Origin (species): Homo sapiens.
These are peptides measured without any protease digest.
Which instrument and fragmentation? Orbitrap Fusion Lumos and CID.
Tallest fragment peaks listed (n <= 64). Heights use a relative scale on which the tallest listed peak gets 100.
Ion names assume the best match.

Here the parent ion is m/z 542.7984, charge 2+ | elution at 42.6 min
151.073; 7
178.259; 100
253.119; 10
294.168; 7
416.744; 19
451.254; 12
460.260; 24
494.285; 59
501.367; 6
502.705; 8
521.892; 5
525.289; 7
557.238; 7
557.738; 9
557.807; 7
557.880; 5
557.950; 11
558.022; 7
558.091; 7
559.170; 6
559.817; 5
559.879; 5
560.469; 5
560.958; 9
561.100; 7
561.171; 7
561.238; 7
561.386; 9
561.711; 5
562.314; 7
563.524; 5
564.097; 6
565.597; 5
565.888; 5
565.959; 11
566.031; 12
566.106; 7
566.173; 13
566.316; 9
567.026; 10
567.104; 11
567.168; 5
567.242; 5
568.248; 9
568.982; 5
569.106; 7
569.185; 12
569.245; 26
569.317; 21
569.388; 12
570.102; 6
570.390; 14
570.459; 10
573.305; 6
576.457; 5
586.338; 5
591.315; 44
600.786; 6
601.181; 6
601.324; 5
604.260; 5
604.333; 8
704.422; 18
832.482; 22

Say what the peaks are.
253.12 [y2 +SF] | 591.32 [y5 +PLQ] | 294.17 [b2 +RH] | 494.29 [b4 +SL] | 704.42 [b6 +PL] | 832.48 [b7 +Q] | 416.74 [b7++] | 460.26 [b8++ +S] | 573.31 [y5-H2O] | 451.25 [b8-H2O++]

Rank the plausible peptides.
- RHSLPLQSF (high)

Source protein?
Pleckstrin homology domain-containing family G member 2 (PLEKHG2, Q9H7P9), residues 224 to 232.

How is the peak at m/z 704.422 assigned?
That peak, m/z 704.422, is b6: the first 6 residues (RHSLPL), charge 1+.

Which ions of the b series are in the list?
b2, b4, b6, b7 and b8.